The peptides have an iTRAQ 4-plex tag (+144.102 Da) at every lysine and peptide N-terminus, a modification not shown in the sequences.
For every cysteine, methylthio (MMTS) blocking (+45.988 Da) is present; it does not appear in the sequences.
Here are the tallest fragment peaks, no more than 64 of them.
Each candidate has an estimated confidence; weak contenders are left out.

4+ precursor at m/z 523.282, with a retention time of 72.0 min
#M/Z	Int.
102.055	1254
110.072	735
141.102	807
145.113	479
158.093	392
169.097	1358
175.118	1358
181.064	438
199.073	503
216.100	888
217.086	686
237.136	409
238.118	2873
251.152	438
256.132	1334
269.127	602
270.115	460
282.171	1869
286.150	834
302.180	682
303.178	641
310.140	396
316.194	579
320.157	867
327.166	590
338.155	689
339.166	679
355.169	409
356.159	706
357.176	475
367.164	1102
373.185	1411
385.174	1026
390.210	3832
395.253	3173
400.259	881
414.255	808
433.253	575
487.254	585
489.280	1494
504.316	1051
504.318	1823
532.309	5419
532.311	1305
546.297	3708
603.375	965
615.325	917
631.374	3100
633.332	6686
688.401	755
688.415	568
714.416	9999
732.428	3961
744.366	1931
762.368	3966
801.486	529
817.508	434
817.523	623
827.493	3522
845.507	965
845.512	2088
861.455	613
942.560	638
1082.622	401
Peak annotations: b5-H2O 714.42; y6 633.33; y7 762.37; b5 732.43; y3 390.21; y5 546.30; b6-H2O 827.49; b2 395.25; b4 631.37; b6 845.51; y7-H2O 744.37; b1 282.17; y4 489.28; y3-NH3 373.19; internal PA 169.10; y1 175.12; b3 532.31; Imm-E 102.06; a3 504.32; internal PASE 385.17; y6-H2O 615.33; internal SQ 216.10; y2-NH3 286.15; b6-H2O^2 414.26; internal PA-CO 141.10; Imm-H 110.07; y2 303.18; b7 942.56; y8 861.46; b4^2 316.19; internal IH 251.15; internal HV 237.14; b9-H2O 1082.62; y1-NH3 158.09
Proposed sequence: HIHVTIPASEVESGVSQR
Probability: 99%
Modifications: only the fixed ones; Calculated monoisotopic mass: 2089.1038 Da; Explained intensity: 71%; From protein: Trigger factor (tig, B7J789); Protein positions: 21-38; Observed mass: 2089.099 Da

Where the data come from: The biological material was derived from Acidithiobacillus ferrooxidans ATCC 53993. The sample: strain: ATCC 53993; material: cells; itraq mix: control (114), adapted to 100 mM CdSO4 (115), 60 min shock in 75 mM CdSO4 (116). Protease used: trypsin. Run on TripleTOF 5600.